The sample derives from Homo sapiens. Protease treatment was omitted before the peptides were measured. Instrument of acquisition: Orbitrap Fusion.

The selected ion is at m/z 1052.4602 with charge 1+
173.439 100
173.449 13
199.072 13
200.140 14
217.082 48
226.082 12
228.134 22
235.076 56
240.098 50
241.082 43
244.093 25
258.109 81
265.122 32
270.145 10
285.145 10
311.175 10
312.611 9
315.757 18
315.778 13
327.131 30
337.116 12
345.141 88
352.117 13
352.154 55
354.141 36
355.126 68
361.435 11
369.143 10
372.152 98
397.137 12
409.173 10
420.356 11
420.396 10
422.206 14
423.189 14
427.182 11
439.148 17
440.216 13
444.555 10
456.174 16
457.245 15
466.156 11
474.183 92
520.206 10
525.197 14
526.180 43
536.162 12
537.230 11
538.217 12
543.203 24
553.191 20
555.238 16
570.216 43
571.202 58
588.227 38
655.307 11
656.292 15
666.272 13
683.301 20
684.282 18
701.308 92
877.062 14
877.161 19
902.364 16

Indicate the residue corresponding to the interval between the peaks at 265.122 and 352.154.
Subtraction gives 87.032, which matches the residue mass of serine (S) (87.032).

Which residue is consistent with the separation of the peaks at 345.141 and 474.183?
A difference of 129.042 is observed; it matches glutamate (E), residue mass 129.043.

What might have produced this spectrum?
SEQENISM(ox)V
Probability correct: 99%

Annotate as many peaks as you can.
265.122 y2, 352.154 y3, 217.082 b2, 345.141 b3, 474.183 b4, 588.227 b5, 701.308 b6, 456.174 b4-H2O, 570.216 b5-H2O, 571.202 b5-NH3, 683.301 b6-H2O, 684.282 b6-NH3, 354.141 int. QEN-H2O, 372.152 int. QEN